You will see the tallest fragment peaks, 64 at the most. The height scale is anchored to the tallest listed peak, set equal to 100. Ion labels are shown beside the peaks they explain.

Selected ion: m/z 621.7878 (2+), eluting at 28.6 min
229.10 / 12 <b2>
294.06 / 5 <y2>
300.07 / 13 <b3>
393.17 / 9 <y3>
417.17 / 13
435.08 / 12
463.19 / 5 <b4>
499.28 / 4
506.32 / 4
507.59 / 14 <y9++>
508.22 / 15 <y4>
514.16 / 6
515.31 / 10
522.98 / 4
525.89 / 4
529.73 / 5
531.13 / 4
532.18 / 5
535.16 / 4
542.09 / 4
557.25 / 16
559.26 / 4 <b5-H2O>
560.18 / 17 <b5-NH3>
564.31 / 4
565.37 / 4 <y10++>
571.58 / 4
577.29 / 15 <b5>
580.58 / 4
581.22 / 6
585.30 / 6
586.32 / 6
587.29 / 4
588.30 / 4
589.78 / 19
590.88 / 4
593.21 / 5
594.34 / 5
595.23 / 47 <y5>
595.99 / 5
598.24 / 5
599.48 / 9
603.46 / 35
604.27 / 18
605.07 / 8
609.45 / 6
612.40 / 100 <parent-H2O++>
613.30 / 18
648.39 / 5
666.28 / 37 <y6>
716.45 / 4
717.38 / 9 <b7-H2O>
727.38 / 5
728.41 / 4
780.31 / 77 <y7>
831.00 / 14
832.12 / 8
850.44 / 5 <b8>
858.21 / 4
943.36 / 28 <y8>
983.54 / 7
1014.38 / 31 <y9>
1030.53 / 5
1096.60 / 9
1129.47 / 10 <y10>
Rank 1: IDAYNASDVM[+15.9949]K
Reliability: secure
Chemical formula: C52H83N13O20S; Theoretical neutral mass: 1241.5598 Da; Cleavages seen: 9 of 10; Precursor neutral mass: 1241.561 Da; Residues the ladder does not order: M10-K11

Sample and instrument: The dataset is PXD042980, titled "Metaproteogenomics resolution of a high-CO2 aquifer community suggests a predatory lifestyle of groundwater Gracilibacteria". The peptides come from proteins digested with trypsin. Recorded with CID fragmentation (instrument: LTQ Orbitrap Elite). Fragment masses are of low resolution, good to about 0.5 m/z.